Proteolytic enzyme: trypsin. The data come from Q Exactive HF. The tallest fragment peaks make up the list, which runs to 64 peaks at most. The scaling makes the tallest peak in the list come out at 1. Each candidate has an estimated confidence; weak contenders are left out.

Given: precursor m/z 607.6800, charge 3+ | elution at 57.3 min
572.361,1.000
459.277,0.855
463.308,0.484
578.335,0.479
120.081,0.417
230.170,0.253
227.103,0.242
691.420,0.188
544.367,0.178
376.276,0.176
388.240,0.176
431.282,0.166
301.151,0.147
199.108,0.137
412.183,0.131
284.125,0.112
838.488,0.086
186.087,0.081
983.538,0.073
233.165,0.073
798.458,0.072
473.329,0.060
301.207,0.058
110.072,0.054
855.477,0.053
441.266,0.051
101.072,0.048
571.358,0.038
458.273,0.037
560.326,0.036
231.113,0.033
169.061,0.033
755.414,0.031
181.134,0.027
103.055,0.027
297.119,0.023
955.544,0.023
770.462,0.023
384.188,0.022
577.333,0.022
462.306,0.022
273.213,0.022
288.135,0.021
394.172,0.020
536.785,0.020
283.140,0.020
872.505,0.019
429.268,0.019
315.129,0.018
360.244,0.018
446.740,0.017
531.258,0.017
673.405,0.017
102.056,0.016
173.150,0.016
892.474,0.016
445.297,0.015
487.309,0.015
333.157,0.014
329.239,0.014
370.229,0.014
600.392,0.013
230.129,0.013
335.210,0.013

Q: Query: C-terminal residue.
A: K (lysine).

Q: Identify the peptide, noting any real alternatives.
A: (+229.16)-ASAIPEGQFIDSK(+229.16)
P(correct): 0.99

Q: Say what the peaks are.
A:
m/z 101.07: Imm-Q
m/z 102.06: Imm-E
m/z 120.08: Imm-F
m/z 186.09: internal GQ
m/z 199.11: internal PE-CO
m/z 227.10: internal PE
m/z 230.17: tag ion
m/z 273.21: a1
m/z 284.13: internal PEG
m/z 297.12: internal EGQ-H2O
m/z 301.21: b1
m/z 315.13: internal EGQ
m/z 333.16: internal GQF
m/z 360.24: a2
m/z 370.23: b2-H2O
m/z 376.28: y1
m/z 388.24: b2
m/z 412.18: internal PEGQ
m/z 431.28: a3
m/z 441.27: b3-H2O
m/z 445.30: y2-H2O
m/z 459.28: b3
m/z 463.31: y2
m/z 544.37: a4
m/z 560.33: y3-H2O
m/z 572.36: b4
m/z 578.34: y3
m/z 673.41: y4-H2O
m/z 691.42: y4
m/z 770.46: a6
m/z 798.46: b6
m/z 838.49: y5
m/z 855.48: b7
m/z 955.54: a8
m/z 983.54: b8

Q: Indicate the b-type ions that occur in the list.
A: b1, b2, b3, b4, b6, b7 and b8.